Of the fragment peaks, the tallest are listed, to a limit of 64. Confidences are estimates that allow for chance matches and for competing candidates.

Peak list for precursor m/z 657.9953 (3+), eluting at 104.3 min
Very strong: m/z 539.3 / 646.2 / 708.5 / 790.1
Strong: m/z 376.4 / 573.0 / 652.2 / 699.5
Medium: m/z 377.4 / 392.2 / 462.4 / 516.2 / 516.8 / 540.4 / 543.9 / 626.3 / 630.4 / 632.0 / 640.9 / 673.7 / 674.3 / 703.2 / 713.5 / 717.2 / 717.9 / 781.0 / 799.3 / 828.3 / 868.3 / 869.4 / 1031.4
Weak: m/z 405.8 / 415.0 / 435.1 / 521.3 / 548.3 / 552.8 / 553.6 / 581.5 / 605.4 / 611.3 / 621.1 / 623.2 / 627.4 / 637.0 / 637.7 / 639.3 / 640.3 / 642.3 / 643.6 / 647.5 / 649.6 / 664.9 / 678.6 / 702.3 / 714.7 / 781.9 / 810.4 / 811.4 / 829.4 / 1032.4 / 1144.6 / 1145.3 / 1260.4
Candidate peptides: {"(+229.16)-SVDS(+79.97)GIYLDSSYK(+229.16)": 0.50, "(+229.16)-S(+79.97)VDSGIYLDSSYK(+229.16)": 0.45}
Same sequence; the site is what is uncertain.
Protein: Caspase-3 (Casp3, P70677)
Protein positions: 26-38
Precursor neutral mass: 1970.964 Da
What each peak is, assuming the first: y1 = 376.4 | y1 13C = 377.4 | b7(2+) = 516.2 | y2 = 539.3 | y2 13C = 540.4 | y7(2+) = 552.8 | b8(2+) = 573.0 | y3 = 626.3 | y3 13C = 627.4 | b9(2+) = 630.4 | y9(2+) = 637.7 | p-H2O(3+) = 652.2 | b10-H2O(2+) = 664.9 | b10(2+) = 674.3 | b11-H2O(2+) = 708.5 | y4 = 713.5 | b11(2+) = 717.2 | b12-H2O(2+) = 790.1 | b12(2+) = 799.3 | y5-H2O = 810.4 | y5 = 828.3 | y5 13C = 829.4 | b6 = 868.3 | b6 13C = 869.4 | b7 = 1031.4 | b7 13C = 1032.4 | b8 = 1144.6

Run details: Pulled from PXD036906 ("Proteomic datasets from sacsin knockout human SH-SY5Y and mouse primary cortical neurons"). The material is from Mus musculus. Protein cleavage by trypsin. Precursors were fragmented using CID. MS2 resolution: low (0.5 m/z tolerance).